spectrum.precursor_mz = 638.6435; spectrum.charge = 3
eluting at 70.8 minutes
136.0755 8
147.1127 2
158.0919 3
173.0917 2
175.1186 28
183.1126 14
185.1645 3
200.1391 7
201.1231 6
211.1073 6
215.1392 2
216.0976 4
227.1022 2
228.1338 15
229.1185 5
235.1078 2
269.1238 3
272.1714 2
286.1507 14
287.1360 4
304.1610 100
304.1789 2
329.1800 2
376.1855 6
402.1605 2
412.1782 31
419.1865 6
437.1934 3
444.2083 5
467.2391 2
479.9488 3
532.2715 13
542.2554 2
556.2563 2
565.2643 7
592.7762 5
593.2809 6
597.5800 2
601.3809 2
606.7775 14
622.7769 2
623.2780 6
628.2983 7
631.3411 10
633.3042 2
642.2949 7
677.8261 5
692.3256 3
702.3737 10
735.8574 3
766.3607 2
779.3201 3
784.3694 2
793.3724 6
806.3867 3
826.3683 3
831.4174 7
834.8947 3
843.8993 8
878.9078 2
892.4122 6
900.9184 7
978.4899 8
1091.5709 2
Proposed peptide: LNTDIIDIFEAVIDER and a calcium ion in place of two protons (+37.947 Da), position not fixed by the fragments, 0.90
From protein: Phosphoribosylamine--glycine ligase (purD, A3DEU8)
Taxon: Acetivibrio thermocellus
Observed mass: 1912.909 Da
Matched peaks: 175.12 y1 +R, 304.16 y2 +E, 419.19 y3 +D, 532.27 y4 +I, 631.34 y5 +V, 702.37 y6 +A, 831.42 y7 +E, 978.49 y8 +F, 1091.57 y9 +I, 622.78 y10++ +D[+37.9469], 735.86 y12++ +II, 793.37 y13++ +D, 843.90 y14++ +T, 900.92 y15++ +N, 228.13 b2 +LN, 329.18 b3 +T, 444.21 b4 +D, 158.09 y1-NH3, 286.15 y2-H2O, 287.14 y2-NH3, 402.16 y3-NH3, 784.37 y13-H2O++, 834.89 y14-H2O++, 892.41 y15-NH3++, 211.11 b2-NH3, 200.14 a2, 201.12 internal DI-CO, 216.10 internal NT, 229.12 internal DI

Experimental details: Sample conditions: organism: SEM1b microbial consortium (Ruminiclostridium thermocellum, Coprothermobacter proteolyticus, Methanothermobacter thermautotrophicus and others); material: cells from culture; medium: spruce cellulose medium; time: 18 h. The proteins had been digested by trypsin. Measured on Q Exactive (HCD).